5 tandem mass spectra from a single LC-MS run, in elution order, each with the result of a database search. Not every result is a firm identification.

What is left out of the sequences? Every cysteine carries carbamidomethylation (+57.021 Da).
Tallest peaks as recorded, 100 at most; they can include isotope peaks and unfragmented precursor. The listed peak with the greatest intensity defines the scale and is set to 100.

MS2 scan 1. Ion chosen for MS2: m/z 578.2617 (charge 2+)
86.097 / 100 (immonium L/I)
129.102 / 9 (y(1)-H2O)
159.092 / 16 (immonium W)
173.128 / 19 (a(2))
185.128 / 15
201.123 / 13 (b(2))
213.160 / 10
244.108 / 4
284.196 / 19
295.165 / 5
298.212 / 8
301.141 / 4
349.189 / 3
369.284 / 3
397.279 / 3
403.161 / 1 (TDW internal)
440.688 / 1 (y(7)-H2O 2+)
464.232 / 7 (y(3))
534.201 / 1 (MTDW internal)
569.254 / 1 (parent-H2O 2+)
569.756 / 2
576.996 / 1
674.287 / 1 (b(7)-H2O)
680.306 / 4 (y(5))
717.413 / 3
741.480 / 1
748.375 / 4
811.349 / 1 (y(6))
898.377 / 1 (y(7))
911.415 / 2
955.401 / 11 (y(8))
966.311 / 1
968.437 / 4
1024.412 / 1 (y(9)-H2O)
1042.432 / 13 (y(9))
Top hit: ISGSMTDWMK
Conf.: 99%
Not ruled out: none close
Error: -1.0 ppm
Intensity explained: 69%
Measured neutral mass: 1154.509 Da
Residues whose order the peaks leave open: T6-D7, W8-K10

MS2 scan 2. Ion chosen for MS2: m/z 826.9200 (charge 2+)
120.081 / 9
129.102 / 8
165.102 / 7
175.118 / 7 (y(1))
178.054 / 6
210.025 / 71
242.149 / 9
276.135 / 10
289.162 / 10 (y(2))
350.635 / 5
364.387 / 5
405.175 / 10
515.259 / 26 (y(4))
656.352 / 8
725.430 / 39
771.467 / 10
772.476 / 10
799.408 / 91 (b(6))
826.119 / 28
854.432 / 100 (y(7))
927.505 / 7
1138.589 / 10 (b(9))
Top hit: WRLEVDPIEPENR
Conf.: 90%
Not ruled out: none close
Error: -3.9 ppm
Intensity explained: 50%
Measured neutral mass: 1651.825 Da
Residues whose order the peaks leave open: W1-D6, P7-E9, P10-E11

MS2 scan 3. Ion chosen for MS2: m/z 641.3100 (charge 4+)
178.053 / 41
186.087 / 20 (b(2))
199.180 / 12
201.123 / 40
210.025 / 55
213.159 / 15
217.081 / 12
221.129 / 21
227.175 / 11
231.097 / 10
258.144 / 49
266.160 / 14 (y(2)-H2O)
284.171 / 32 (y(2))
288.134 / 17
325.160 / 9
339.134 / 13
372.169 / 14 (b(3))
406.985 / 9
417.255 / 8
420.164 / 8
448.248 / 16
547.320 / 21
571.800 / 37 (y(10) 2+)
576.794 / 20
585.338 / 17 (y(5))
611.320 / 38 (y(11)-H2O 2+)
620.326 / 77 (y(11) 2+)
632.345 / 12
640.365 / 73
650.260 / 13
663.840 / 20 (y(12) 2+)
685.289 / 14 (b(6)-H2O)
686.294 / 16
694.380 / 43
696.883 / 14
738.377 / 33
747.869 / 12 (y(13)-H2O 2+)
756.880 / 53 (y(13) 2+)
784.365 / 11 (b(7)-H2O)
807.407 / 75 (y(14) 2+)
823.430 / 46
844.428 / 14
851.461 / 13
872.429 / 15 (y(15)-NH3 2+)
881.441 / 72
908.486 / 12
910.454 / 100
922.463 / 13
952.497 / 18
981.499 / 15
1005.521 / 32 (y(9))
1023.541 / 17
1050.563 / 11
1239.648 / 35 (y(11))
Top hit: ANWTETVFTWSPHGSYLSTIHK
Conf.: 90%
Not ruled out: none close
Error: -9.0 ppm
Intensity explained: 36%
Measured neutral mass: 2561.211 Da
Residues whose order the peaks leave open: A1-N2, T4-F8, G14-L17, S18-I20, H21-K22

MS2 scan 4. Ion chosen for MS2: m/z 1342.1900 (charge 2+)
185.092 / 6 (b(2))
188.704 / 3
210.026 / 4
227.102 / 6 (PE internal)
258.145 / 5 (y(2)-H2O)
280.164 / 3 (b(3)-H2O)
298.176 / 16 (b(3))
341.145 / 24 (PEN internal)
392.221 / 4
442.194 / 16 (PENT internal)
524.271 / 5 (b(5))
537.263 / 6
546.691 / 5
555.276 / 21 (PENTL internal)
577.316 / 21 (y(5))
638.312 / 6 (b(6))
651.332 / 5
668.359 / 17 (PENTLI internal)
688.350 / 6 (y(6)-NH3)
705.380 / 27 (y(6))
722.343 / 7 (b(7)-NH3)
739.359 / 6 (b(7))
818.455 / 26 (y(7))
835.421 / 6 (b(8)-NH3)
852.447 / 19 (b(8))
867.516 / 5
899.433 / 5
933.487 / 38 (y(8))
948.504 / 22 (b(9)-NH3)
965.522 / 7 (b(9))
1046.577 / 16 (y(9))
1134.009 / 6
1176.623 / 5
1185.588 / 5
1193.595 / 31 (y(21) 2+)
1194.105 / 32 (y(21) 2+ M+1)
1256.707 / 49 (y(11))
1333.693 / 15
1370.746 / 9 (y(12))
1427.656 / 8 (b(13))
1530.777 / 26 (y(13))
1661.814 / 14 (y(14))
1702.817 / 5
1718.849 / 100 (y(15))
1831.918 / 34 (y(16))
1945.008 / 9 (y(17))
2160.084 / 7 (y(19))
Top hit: SPLPENTLIGMCNPLLDIQTTVEK
Conf.: 99%
Not ruled out: none close
Error: +1.7 ppm
Intensity explained: 90%
Measured neutral mass: 2682.365 Da
Residues whose order the peaks leave open: S1-P2, P4-E5, P14-L15, T20-K24

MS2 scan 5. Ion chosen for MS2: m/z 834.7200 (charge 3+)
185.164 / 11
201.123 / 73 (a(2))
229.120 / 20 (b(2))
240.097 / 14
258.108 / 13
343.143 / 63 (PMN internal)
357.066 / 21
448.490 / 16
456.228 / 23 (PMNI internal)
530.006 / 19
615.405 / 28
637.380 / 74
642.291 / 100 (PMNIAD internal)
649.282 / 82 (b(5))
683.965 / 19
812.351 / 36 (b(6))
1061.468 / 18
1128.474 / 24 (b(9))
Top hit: DIEQYYSTQIDEMPMNIADII
Conf.: 60%
Not ruled out: none close
Measured neutral mass: 2501.138 Da

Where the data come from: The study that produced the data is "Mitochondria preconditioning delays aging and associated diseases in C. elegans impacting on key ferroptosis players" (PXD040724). Sample organism: Caenorhabditis elegans. Sample details: material: whole worms; extract: tryptic digest of worm lysate. Proteins were digested with trypsin. Measured on Q Exactive.